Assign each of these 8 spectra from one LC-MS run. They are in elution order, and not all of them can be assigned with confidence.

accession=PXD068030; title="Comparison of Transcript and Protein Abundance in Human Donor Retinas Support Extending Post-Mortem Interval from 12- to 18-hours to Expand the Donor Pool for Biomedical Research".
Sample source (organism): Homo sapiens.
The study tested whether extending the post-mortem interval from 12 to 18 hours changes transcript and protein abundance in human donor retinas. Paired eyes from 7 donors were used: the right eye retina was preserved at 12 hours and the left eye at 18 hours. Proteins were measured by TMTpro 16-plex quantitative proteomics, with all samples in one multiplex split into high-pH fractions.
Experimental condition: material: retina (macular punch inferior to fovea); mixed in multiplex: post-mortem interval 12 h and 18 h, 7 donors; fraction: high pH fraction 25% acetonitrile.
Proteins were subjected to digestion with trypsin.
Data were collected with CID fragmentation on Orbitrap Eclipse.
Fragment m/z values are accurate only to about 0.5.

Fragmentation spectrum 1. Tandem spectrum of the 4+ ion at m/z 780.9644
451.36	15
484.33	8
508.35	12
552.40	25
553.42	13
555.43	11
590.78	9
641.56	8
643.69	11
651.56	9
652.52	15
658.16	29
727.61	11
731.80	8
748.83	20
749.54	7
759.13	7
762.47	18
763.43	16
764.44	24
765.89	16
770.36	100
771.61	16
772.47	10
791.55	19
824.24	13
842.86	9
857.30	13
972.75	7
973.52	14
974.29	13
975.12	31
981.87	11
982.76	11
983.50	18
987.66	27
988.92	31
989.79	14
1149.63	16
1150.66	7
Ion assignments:
451.36  y1 +K(+304.21)
552.40  y2 +T
651.56  y3 +V
484.33  b3²⁺ +(+304.21)-K(+304.21)TE
555.43  b5²⁺ +AA
590.78  b6²⁺ +A
641.56  b7²⁺ +T
770.36  b9²⁺ +TR
857.30  b16³⁺
Possible peptides:
1. (+304.21)-K(+304.21)TEAAATTRK(+304.21)PESN(+0.98)AVTK(+304.21) (uncertain, 45%)
2. (+304.21)-K(+304.21)TEAAATTR(+0.98)K(+304.21)PESNAVTK(+304.21) (uncertain, 40%)
Localization is not certain.
Precursor neutral mass: 3119.828 Da

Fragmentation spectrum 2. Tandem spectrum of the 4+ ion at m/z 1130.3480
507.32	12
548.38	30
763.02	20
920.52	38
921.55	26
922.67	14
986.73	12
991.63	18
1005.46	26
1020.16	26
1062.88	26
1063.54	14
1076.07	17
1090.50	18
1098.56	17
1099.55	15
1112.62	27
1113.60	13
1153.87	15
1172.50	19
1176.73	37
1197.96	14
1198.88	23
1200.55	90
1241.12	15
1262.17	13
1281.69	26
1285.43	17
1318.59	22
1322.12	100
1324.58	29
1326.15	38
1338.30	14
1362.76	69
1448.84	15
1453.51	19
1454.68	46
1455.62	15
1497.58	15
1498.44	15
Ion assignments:
548.38  y2 +PK(+304.21)
920.52  y6
991.63  y7 +A
1448.84  y24²⁺
1497.58  y25²⁺ +P
507.32  b2 +(+304.21)-SD
1005.46  b8
763.02  b10²⁺ +SK(+304.21)
1062.88  b17²⁺
1020.16  b23³⁺
1076.07  b25³⁺ +PA
1176.73  b28³⁺ +ATE
1197.96  y18²⁺ or b20²⁺
921.55  y6+i
Possible peptides:
1. (+304.21)-SDGAPASDSK(+304.21)PGSSEAAPSSK(+304.21)ETPAATEAPSSTPK(+304.21) selected as M+1 (probable, 90%)
Theoretical neutral mass: 4516.3563 Da | Precursor neutral mass: 4517.363 Da (M+1 peak) | Residues the ladder does not order: S1-D2, G3-D8, S9-K10, G12-A17, P18-T23, P24-A25, A26-E28, P30-T33, P34-K35

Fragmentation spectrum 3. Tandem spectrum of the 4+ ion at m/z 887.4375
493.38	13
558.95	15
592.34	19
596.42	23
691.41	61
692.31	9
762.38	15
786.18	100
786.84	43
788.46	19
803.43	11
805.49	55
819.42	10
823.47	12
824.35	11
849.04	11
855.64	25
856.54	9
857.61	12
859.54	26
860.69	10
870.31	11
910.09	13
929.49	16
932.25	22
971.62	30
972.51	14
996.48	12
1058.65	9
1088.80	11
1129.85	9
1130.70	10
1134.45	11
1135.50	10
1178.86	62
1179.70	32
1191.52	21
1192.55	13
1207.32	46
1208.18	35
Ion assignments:
857.61  y16²⁺
971.62  y19²⁺ +GGN
1178.86  y23²⁺
786.18  y23³⁺
1207.32  y24²⁺ +G
805.49  y24³⁺
762.38  b4
819.42  b5 +G
1134.45  b8 +PSM
1191.52  b9 +G
1192.55  b9+i
Possible peptides:
1. (+304.21)-MTPQGPSMGPPGYGGNPSVR(+28.03)PGLAQSGMDQSR (outside chance, 30%)
Precursor neutral mass: 3545.721 Da

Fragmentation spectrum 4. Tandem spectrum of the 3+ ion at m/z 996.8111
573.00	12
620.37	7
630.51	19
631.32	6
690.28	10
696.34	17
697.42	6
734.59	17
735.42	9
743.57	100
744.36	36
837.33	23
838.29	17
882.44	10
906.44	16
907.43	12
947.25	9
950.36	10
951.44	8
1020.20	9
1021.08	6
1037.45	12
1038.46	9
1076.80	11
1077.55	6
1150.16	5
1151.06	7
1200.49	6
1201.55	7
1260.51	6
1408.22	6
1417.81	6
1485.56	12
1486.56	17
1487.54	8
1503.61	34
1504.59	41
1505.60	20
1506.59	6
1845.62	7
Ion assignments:
690.28  y5
837.33  y6 +F
950.36  y7 +I
573.00  y9²⁺ +GH
630.51  y10²⁺ +N(+0.98)
1485.56  y12 +PE
743.57  y12²⁺
696.34  b3 +(+304.21)-VEY
906.44  b5 +PI
1037.45  b6 +M
1200.49  b7 +Y
1503.61  b10 +STD
1020.20  b15²⁺
1076.80  b16²⁺ +I
1150.16  b17²⁺ +F
697.42  b3+i
1038.46  b6+i
Possible peptides:
1. (+304.21)-VEYPIMYSTDPEN(+0.98)GHIFNC(+57.02)IQR (probable, 85%)
Theoretical neutral mass: 2987.4118 Da | Mass error: -0.1 ppm | Precursor neutral mass: 2987.411 Da | Residues the ladder does not order: V1-Y3, P4-I5, S8-D10, P11-E12, G14-H15, N18-R22

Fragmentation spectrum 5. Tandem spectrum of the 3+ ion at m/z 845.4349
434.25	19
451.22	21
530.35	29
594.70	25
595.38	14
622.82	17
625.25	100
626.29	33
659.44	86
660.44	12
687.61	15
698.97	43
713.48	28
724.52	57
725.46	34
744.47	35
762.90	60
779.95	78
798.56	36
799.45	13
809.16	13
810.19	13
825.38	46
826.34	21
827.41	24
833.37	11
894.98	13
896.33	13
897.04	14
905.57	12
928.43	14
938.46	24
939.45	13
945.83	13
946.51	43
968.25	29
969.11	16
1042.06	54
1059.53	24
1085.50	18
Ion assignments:
625.25  y5
825.38  y7 +TV
938.46  y8 +L
1085.50  y9 +F
434.25  b1 +(+304.21)-E
833.37  b5
946.51  b6 +L
1059.53  b7 +L
659.44  b9²⁺ +EE
798.56  b11²⁺ +MF
905.57  b13²⁺ +LT
928.43  b6-H2O
724.52  y6 or b10²⁺
626.29  y5+i
826.34  y7+i
939.45  y8+i
Possible peptides:
1. (+304.21)-EPSQSLLEEMFLTVPESHR selected as M+1 (secure, 99%)
Theoretical neutral mass: 2532.2855 Da | Precursor neutral mass: 2533.283 Da (M+1 peak) | Residues the ladder does not order: P2-S5, P15-R19

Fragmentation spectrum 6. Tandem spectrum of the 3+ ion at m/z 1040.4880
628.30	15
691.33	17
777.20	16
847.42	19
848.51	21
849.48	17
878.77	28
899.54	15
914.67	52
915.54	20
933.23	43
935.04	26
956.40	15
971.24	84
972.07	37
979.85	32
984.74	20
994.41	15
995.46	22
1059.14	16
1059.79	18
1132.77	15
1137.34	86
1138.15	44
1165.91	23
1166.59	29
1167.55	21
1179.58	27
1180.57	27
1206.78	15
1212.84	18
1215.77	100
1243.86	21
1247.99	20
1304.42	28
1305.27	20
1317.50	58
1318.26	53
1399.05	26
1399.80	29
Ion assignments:
691.33  y6
847.42  y8 +GV
994.41  y9 +F
1179.58  y11 +GQ
914.67  b14²⁺
971.24  b15²⁺ +I
1137.34  b18²⁺ +GQF
1165.91  b19²⁺ +G
1243.86  b21²⁺ +VG
1317.50  b22²⁺ +F
1399.05  b23²⁺ +Y
Possible peptides:
1. (+304.21)-M(+15.99)TEAQEDGQSTSELIGQFGVGFYSAF (uncertain, 60%)
Precursor neutral mass: 3118.442 Da

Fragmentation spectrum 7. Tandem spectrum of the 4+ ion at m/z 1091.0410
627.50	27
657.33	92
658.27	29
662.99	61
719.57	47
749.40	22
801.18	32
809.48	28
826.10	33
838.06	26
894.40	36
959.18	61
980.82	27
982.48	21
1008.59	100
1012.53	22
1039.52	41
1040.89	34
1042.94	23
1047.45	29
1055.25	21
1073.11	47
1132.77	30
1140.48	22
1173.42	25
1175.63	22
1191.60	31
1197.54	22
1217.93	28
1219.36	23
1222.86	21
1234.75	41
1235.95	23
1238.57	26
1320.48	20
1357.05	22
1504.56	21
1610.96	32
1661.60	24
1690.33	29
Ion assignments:
657.33  y5
982.48  y8 +PEV
1039.52  y9 +G
662.99  b9²⁺
719.57  b10²⁺ +I
801.18  b11²⁺ +Y
894.40  b12²⁺ +W
1175.63  b17²⁺
1661.60  b26²⁺
1690.33  b27²⁺ +G
627.50  b8²⁺ or y11²⁺
1140.48  y10 or b7
1610.96  y28²⁺ or b25²⁺
658.27  y5+i
Possible peptides:
1. (+304.21)-HQALQEELAIYWSSMEELDQTAQTLTGPEVPEQQR selected as M+1 (probable, 90%)
Theoretical neutral mass: 4359.1290 Da | Precursor neutral mass: 4360.135 Da (M+1 peak) | Residues the ladder does not order: H1-A9, S13-E17, L18-T26, P28-V30, P31-R35

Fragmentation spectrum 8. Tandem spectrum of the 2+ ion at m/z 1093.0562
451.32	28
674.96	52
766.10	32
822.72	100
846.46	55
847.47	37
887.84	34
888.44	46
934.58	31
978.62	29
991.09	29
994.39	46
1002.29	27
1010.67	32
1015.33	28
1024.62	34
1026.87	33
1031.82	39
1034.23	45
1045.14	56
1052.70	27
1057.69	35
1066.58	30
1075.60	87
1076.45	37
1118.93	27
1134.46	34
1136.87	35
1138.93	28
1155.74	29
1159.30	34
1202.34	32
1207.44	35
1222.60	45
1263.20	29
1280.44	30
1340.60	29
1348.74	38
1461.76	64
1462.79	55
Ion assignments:
846.46  b5
1134.46  b7 +C(+57.02)Q
1348.74  b9 +DV
1461.76  b10 +L
978.62  a6
847.47  b5+i
1462.79  b10+i
Possible peptides:
1. (+304.21)-ELEAVC(+57.02)QDVLSLLDNY (favoured, 65%)
Precursor neutral mass: 2184.098 Da